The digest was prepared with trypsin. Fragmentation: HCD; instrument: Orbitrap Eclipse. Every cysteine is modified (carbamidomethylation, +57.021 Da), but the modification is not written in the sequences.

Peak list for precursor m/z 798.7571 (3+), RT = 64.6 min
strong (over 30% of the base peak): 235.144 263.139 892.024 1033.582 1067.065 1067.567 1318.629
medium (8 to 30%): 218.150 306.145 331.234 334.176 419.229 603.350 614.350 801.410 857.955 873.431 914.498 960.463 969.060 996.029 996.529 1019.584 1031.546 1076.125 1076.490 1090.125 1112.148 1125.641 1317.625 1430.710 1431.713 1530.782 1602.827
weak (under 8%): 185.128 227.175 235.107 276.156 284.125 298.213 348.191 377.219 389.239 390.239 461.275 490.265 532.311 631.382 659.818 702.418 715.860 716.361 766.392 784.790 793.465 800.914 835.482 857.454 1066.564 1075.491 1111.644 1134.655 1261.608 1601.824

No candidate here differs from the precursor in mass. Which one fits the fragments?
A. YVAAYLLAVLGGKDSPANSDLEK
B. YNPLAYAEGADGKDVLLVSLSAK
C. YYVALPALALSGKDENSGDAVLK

Candidate A, YVAAYLLAVLGGKDSPANSDLEK. The number of matched b and y ions is 14 for A, 1 for B and 0 for C.

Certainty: 0.99
Interpreted peaks: 276.156: y2; 389.239: y3; 873.431: y8; 960.463: y9; 1075.491: y10; 1317.625: y13; 1430.710: y14; 715.860: y14++; 800.914: y16++; 857.454: y17++; 1066.564: y21++; 263.139: b2; 334.176: b3; 1134.655: b11; 235.144: a2; 298.213: int(LLA); 306.145: int(AAY); 348.191: int(AYL); 390.239: int(YLL); 419.229: int(AAYL); 461.275: int(AYLL); 716.361: y14++ M+1; 1318.629: y13 M+1; 1431.713: y14 M+1